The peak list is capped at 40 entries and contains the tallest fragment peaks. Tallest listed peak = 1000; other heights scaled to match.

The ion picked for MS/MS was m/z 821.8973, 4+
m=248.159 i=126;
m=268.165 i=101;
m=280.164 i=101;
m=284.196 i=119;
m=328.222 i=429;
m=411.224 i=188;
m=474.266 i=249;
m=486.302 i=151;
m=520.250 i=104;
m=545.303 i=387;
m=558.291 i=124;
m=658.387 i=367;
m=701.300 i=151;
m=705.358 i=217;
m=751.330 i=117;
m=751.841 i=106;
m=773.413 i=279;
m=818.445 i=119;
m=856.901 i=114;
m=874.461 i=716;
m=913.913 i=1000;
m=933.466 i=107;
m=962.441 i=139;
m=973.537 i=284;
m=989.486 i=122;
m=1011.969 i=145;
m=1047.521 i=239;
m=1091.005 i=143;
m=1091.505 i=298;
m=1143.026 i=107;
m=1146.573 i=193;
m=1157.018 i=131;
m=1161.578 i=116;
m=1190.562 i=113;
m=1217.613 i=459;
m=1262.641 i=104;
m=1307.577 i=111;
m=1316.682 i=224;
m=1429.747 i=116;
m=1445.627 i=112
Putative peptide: AGRDWDC(cam)FVTVHGPIDPVTGMVTDIAALDR, 0.90
Theoretical neutral mass: 3283.5754 Da
Mass error: -4.7 ppm
Explained intensity: 55%
Cleavages seen: 14 of 29
Protein match: 6-carboxy-5,6,7,8-tetrahydropterin synthase (NITMOv2_4338, A0A0K2GIL9)
Location: 158-187
Stretches of unproven order: A1-D6, C7-V11, H12-G13, P14-D16, A27-R30
Peaks accounted for: 268.17: int. GPI, 474.27: y4, 545.30: y5, 658.39: y6, 701.30: b6, 751.33: b13 2+, 773.41: y7, 874.46: y8, 913.91: b16 2+, 962.44: b17 2+, 973.54: y9, 1011.97: b18 2+, 1091.01: b20 2+, 1091.51: b20 2+ 13C, 1161.58: y11, 1262.64: y12, 1307.58: b11
Looks chimeric with: TILVAVNDIFFYTK [z=2] - 248.16: y2, 328.22: b3, 411.22: y3, 558.29: y4, 705.36: y5, 818.45: y6, 933.47: y7, 1146.57: y9, 1217.61: y10, 1316.68: y11

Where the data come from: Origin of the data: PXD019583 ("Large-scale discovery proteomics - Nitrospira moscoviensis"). Sampled organism(s): Nitrospira moscoviensis. Experimental condition: run type: fraction series; strain: M-1; genome: NZ_CP011801.1; material: cells; medium: NOB mineral salts medium with nitrite; setting: membrane bioreactor, steady state; extract: soluble protein fraction, high pH reversed-phase fractionated; fraction: high pH fraction 7. The protease used was trypsin. Instrument for these spectra: Q Exactive.